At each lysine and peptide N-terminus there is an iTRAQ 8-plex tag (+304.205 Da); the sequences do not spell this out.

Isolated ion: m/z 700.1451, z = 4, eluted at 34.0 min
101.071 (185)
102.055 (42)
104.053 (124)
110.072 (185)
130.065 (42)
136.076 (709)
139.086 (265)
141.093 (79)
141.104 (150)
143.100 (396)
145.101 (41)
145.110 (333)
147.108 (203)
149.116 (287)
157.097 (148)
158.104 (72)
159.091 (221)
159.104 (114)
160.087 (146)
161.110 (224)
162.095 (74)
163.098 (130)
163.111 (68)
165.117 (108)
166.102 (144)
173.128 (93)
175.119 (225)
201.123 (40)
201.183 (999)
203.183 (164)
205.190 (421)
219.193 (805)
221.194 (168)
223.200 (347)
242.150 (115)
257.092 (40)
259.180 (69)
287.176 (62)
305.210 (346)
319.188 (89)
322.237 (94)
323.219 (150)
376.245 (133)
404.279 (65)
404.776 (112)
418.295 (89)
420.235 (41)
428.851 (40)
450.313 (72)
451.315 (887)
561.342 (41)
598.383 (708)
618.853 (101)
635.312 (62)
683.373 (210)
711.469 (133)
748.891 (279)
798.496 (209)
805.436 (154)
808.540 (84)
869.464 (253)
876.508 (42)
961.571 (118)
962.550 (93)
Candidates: {"AKPTDDEMLQVYSLFK": 0.99}
Molecular formula: C106[13C]21H205N28[15N]3O36S
Calculated monoisotopic mass: 2796.5500 Da
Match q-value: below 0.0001
Marked peaks:
ion	m/z
imm(Q)	101.071
imm(E)	102.055
imm(M)	104.053
imm(Y)	136.076
intact tag	305.210
b1	376.245
b2²⁺	404.776
y1	451.315
b5²⁺	561.342
y2	598.383
b6²⁺	618.853
b7²⁺	683.373
y3	711.469
b8²⁺	748.891
y4	798.496
b9²⁺	805.436
b2	808.540
b10²⁺	869.464
y5	961.571

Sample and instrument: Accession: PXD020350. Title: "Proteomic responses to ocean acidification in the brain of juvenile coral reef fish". Sample origin: Acanthochromis polyacanthus. Sample details: material: whole brain; time: juvenile, 5 weeks old; extract: protein, tryptic peptides, SCX fractionated; mixed channels: control and elevated CO2 (short-term, long-term, inter-generational) for sensitive and tolerant parental phenotypes. Protease used: trypsin. The spectra were recorded on Q Exactive HF.